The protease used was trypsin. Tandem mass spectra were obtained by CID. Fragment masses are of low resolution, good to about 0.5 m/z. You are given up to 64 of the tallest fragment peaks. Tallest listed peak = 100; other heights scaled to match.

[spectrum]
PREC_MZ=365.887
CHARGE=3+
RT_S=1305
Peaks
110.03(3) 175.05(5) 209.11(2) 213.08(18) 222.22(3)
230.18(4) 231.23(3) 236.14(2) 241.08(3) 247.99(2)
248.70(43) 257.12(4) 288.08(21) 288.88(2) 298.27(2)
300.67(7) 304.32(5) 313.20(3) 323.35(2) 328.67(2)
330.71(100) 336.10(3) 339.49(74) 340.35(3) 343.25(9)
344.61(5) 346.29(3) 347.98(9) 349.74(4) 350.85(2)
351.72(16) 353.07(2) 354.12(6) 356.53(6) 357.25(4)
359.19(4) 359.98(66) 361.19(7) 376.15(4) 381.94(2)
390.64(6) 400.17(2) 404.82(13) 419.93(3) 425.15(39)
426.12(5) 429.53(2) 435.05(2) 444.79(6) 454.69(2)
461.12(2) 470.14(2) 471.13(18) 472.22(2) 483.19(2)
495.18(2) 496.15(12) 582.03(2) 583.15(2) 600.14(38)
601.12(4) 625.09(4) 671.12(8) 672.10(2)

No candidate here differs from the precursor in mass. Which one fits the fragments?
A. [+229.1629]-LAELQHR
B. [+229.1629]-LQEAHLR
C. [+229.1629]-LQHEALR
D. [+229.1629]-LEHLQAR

(B)

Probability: 0.99
Explained peaks:
mz,ion
175.05,y(1)
288.08,y(2)
425.15,y(3)
213.08,y(3)^2+
496.15,y(4)
248.70,y(4)^2+
625.09,y(5)
313.20,y(5)^2+
343.25,b(1)
471.13,b(2)
600.14,b(3)
671.12,b(4)
404.82,b(5)^2+
359.98,precursor-H2O^3+
110.03,imm(H)
426.12,y(3) isotope
472.22,b(2) isotope
601.12,b(3) isotope
672.10,b(4) isotope